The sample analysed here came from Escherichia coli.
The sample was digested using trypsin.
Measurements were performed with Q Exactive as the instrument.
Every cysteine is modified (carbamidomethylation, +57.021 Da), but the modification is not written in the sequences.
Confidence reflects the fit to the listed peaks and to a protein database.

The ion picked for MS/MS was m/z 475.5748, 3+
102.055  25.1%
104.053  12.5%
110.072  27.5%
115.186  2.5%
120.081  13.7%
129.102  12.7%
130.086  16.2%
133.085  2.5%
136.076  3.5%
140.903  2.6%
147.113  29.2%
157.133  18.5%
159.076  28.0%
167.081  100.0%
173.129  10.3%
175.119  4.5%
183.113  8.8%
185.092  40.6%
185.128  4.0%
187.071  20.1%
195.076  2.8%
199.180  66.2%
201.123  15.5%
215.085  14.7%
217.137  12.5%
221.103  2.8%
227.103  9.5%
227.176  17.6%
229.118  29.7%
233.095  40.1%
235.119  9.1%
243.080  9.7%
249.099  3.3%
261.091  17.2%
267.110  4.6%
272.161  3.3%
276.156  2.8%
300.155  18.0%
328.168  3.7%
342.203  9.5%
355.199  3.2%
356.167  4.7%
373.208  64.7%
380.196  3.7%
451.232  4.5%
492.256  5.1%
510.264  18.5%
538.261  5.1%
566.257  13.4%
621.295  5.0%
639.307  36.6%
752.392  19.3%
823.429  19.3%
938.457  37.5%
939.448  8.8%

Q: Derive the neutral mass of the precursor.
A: 1423.703 Da; that is (m/z − 1.00728) times 3.

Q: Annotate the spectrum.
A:
mz,ion
147.113,y1
276.156,y2
373.208,y3
510.264,y4
639.307,y5
752.392,y6
823.429,y7
938.457,y8
261.091,b2
129.102,y1-H2O
130.086,y1-NH3
355.199,y3-H2O
492.256,y4-H2O
621.295,y5-H2O
243.080,b2-H2O
356.167,b3-H2O
102.055,a1
233.095,a2
157.133,internal AI-CO
159.076,internal DA-CO
185.128,internal AI
187.071,internal DA
199.180,internal LL-CO
201.123,internal LD-CO
227.103,internal PE
227.176,internal LL
229.118,internal LD
235.119,internal HP
249.099,internal EH-H2O
267.110,internal EH
300.155,internal LDA
342.203,internal LLD
451.232,internal AIEH
104.053,Imm-M
110.072,Imm-H

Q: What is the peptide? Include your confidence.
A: EMLLDAIEHPEK (very high, 99%)

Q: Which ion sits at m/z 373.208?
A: mz=373.208; ion=y3; description=the last 3 residues (PEK), charge 1+

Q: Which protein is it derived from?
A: PFL-like enzyme TdcE (tdcE, P42632), residues 718 to 729.

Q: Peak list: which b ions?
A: b2.